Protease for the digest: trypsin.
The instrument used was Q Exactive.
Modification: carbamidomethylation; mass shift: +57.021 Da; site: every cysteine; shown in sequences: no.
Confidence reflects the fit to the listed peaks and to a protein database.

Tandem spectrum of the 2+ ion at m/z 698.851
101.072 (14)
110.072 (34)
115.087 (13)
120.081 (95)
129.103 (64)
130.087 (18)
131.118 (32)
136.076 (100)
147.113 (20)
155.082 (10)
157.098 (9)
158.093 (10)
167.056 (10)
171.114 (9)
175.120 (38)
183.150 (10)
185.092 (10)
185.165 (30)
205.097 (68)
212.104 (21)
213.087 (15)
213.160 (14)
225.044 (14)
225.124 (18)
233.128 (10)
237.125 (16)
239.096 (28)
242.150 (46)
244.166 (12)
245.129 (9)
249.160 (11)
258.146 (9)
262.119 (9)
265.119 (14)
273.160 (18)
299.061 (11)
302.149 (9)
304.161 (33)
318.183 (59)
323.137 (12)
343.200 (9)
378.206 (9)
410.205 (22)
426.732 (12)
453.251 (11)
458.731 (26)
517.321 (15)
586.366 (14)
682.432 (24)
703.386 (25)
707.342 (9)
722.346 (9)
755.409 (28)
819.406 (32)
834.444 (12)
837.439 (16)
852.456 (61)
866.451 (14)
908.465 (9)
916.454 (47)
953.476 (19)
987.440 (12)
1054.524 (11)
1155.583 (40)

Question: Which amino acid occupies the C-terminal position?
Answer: Lysine, K.

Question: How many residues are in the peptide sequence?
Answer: Length: 13 residues.

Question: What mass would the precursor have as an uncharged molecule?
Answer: By the relation M = (m/z − 1.00728) × 2, M is 1395.687 Da.

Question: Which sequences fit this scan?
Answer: FGLYPPGATM[Oxidation]AQK
ID confidence: confident
Runners-up: none found

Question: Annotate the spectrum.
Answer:
101.072 → Q immonium
120.081 → F immonium
129.103 → y1-H2O
130.087 → y1-NH3
136.076 → Y immonium
147.113 → y1
205.097 → b2
258.146 → y2-NH3
318.183 → b3
378.206 → y8-CH4SO 2+
410.205 → y8 2+
426.732 → y9-CH4SO 2+
458.731 → y9 2+
722.346 → y7
755.409 → y8-CH4SO
819.406 → y8
852.456 → y9-CH4SO
916.454 → y9

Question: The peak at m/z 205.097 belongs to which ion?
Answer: The peak at m/z 205.097 comes from b2, that is, the first 2 residues (FG), charge 1+.

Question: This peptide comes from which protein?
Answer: non-specific protein-tyrosine kinase (NITMOv2_3413, A0A0K2GFR4), residues 94 to 106.

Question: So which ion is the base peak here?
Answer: m/z 136.076 is labelled Y immonium, which refers to the immonium ion of tyrosine.

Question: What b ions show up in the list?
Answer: b2 and b3.